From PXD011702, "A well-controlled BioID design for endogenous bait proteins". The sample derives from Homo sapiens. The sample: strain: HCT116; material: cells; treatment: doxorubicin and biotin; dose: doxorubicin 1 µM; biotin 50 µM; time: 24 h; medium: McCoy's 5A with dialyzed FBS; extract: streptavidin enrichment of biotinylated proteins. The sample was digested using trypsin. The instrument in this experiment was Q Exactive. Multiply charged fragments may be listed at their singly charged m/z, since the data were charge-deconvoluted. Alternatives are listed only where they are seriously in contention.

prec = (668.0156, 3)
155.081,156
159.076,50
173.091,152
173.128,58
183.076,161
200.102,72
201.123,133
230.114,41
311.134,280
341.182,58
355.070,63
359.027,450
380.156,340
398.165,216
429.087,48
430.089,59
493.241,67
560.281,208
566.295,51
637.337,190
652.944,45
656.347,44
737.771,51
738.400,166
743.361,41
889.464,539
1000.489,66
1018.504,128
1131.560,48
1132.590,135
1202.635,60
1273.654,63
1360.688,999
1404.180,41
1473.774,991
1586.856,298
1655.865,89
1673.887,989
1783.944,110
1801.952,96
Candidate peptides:
- EAQSLISAAIEP[Oxidation]DKKEEK (0.60)
- another sequence or form (0.40)
Annotated peaks:
159.076	SA internal
173.091	a2
173.128	SL-CO internal
183.076	b2-H2O
200.102	AQ internal
201.123	SL internal
230.114	SAA internal
311.134	b3-H2O
398.165	b4-H2O
566.295	y9^2
637.337	y11^2
889.464	y7
1000.489	y8-H2O
1018.504	y8
1202.635	y10
1273.654	y11
1360.688	y12
1473.774	y13
1586.856	y14
1655.865	y15-H2O
1673.887	y15
1783.944	y16-H2O
1801.952	y16